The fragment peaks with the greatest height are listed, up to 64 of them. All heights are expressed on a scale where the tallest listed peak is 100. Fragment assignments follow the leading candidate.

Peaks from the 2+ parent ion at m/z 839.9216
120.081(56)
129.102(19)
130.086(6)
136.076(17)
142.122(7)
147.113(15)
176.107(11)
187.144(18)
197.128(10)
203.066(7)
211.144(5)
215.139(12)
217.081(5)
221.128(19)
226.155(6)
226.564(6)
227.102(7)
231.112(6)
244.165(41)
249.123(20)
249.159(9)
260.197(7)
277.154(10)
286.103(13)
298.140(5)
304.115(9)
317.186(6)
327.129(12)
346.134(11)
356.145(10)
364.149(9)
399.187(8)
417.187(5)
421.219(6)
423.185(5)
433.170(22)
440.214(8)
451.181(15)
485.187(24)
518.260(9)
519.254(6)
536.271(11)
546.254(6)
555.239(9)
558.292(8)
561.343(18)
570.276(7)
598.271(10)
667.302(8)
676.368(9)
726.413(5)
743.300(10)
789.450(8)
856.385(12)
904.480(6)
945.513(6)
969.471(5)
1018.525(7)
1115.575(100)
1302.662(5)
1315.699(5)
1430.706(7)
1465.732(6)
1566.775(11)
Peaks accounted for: immonium F = 120.081, y1-H2O = 129.102, y1-NH3 = 130.086, y1 = 147.113, int DS = 203.066, int LP = 211.144, int TD = 217.081, a2 = 221.128, b2-H2O = 231.112, b2 = 249.123, y2 = 260.197, int TDS-H2O = 286.103, int TDS = 304.115, int PND = 327.129, b3 = 364.149, a4 = 423.185, b4-H2O = 433.170, int LPND = 440.214, b4 = 451.181, b5-H2O = 546.254, int PNDID = 555.239, y10^2 = 558.292, y5 = 561.343, y6 = 676.368, y7 = 789.450, y8 = 904.480, y9 = 1018.525, y10 = 1115.575, y12 = 1315.699, y13 = 1430.706
Likeliest peptide: FTDSLPNDIDGMILK
Confidence in the match: 0.99
Next best: none close
Calculated mass: 1677.8284 Da | Error: +0.2 ppm | Intensity explained: 56% | Source protein: DUF1722 domain-containing protein (Ferpe_1642, H9UDV7) | Location: 90-104 | Precursor neutral mass: 1677.829 Da

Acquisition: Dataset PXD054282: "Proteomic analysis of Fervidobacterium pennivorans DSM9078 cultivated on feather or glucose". Derived from Fervidobacterium pennivorans DSM 9078. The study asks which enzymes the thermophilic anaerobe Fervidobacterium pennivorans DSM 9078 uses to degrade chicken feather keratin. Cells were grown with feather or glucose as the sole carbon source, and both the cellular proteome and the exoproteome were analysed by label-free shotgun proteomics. Sample conditions: strain: DSM 9078; genome: CP003260. Digestion was done with trypsin. Instrument | Orbitrap Exploris 480.